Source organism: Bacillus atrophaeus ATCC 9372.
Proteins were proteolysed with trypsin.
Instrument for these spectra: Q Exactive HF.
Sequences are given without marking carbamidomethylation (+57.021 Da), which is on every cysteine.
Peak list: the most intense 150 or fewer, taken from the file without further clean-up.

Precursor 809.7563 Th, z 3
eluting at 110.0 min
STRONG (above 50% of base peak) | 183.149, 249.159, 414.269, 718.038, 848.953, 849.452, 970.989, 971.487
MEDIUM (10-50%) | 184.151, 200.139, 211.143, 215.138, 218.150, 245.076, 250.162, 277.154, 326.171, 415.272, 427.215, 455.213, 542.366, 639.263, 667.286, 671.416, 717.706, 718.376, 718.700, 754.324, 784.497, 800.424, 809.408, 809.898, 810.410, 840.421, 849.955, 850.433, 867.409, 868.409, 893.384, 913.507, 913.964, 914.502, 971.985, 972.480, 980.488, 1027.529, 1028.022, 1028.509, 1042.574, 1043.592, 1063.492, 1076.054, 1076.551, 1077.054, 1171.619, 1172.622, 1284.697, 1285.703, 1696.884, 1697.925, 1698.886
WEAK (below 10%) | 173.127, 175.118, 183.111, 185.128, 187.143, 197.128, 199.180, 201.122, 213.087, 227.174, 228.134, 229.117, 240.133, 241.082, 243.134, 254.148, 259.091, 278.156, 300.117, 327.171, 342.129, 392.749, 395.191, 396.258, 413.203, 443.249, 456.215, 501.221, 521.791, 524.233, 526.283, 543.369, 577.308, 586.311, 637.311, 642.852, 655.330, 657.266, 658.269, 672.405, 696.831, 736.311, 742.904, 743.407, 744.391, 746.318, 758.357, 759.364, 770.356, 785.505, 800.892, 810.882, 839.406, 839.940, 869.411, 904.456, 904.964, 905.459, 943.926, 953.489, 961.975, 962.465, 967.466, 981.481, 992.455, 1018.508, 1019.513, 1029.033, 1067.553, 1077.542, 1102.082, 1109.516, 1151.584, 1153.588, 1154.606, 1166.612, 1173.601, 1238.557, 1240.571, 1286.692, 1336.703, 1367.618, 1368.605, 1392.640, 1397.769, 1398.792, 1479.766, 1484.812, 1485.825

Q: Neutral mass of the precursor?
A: 2426.247 Da, where the mass equals 3 times (m/z − 1.00728).

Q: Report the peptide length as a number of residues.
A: Its length is 21 residues.

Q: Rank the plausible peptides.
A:
#1 YLPIDEPDSLIEEEIEKPVAK (confidence 0.99)

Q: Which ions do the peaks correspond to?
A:
m/z 183.149: LP-CO internal
m/z 184.151: LP-CO internal isotope
m/z 197.128: PV internal
m/z 199.180: LI-CO internal
m/z 200.139: y2-H2O
m/z 201.122: y2-NH3
m/z 211.143: LP internal
m/z 213.087: PD internal
m/z 215.138: IE-CO internal
m/z 218.150: y2
m/z 227.174: LI internal
m/z 229.117: ID internal
m/z 241.082: EE-H2O internal
m/z 243.134: IE internal
m/z 245.076: DE internal
m/z 249.159: a2
m/z 250.162: a2 isotope
m/z 259.091: EE internal
m/z 277.154: b2
m/z 278.156: b2 isotope
m/z 300.117: PDS internal
m/z 326.171: PID internal
m/z 327.171: PID internal isotope
m/z 342.129: DEP internal
m/z 392.749: y7++
m/z 396.258: y4-H2O
m/z 413.203: PDSL internal
m/z 414.269: y4
m/z 415.272: y4 isotope
m/z 443.249: SLIE internal
m/z 455.213: PIDE internal
m/z 456.215: PIDE internal isotope
m/z 501.221: IEEE internal
m/z 521.791: y9++
m/z 526.283: PDSLI internal
m/z 542.366: y5
m/z 543.369: y5 isotope
m/z 577.308: y10-H2O++
m/z 586.311: y10++
m/z 642.852: y11++
m/z 655.330: PDSLIE internal
m/z 671.416: y6
m/z 717.706: y19+++
m/z 718.038: y19+++ isotope
m/z 718.376: y19+++ 2nd isotope
m/z 742.904: y13++
m/z 743.407: y13++ isotope
m/z 784.497: y7
m/z 785.505: y7 isotope
m/z 800.424: y14++
m/z 839.940: y15-H2O++
m/z 848.953: y15++
m/z 849.452: y15++ isotope
m/z 849.955: y15++ 2nd isotope
m/z 904.456: y16-H2O++
m/z 904.964: y16-H2O++ isotope
m/z 905.459: y16-H2O++ 2nd isotope
m/z 961.975: y17-H2O++
m/z 962.465: y17-NH3++
m/z 970.989: y17++
m/z 971.487: y17++ isotope
m/z 971.985: y17++ 2nd isotope
m/z 972.480: y17++ 3rd isotope
m/z 1018.508: y18-H2O++
m/z 1027.529: y18++
m/z 1028.022: y18++ isotope
m/z 1042.574: y9
m/z 1067.553: y19-NH3++
m/z 1076.054: y19++
m/z 1076.551: y19++ isotope
m/z 1077.054: y19++ 2nd isotope
m/z 1154.606: y10-NH3
m/z 1171.619: y10
m/z 1172.622: y10 isotope
m/z 1284.697: y11
m/z 1285.703: y11 isotope
m/z 1397.769: y12
m/z 1484.812: y13
m/z 1485.825: y13 isotope
m/z 1696.884: y15